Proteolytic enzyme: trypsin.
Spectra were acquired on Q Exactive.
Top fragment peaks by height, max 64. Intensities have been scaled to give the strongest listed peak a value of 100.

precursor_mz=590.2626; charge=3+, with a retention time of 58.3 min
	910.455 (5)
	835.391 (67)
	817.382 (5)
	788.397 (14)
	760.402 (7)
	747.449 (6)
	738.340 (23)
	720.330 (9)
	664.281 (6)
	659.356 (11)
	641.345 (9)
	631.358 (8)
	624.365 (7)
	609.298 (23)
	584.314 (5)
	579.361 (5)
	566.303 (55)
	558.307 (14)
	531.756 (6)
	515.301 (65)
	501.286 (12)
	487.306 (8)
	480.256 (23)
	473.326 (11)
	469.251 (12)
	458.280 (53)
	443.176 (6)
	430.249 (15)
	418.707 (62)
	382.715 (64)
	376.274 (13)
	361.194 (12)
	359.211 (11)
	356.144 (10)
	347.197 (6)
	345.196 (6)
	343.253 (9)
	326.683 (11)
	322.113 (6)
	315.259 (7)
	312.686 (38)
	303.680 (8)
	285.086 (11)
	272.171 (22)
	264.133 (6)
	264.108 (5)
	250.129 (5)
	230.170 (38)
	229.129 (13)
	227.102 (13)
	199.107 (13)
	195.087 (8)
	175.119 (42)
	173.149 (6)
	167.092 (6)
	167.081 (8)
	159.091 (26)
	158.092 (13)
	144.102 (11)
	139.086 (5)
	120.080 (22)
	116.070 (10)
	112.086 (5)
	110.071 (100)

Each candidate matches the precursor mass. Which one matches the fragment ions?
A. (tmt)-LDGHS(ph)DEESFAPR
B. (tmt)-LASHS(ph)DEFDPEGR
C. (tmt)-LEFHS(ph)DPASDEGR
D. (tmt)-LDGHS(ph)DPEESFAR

D
Per candidate, the matched b and y ions number 7 for A, 3 for B, 2 for C and 9 for D.

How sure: 99%
Marked peaks: [(110.07, "immonium H"), (112.09, "immonium R-NH3"), (120.08, "immonium F"), (158.09, "y1-NH3+"), (167.09, "GH-CO internal"), (175.12, "y1+"), (195.09, "GH internal"), (199.11, "PE-CO internal"), (227.10, "PE internal"), (229.13, "y2-NH3+"), (230.17, "whole tag"), (315.26, "a1+"), (326.68, "b4++"), (343.25, "b1+"), (356.14, "PEE internal"), (361.19, "b5-H3PO4++"), (418.71, "b6-H3PO4++"), (443.18, "PEES internal"), (458.28, "b2+"), (480.26, "y4+"), (487.31, "a3+"), (515.30, "b3+"), (531.76, "b8-H3PO4++"), (609.30, "y5+"), (720.33, "y6-H2O+"), (738.34, "y6+"), (817.38, "y7-H2O+"), (835.39, "y7+")]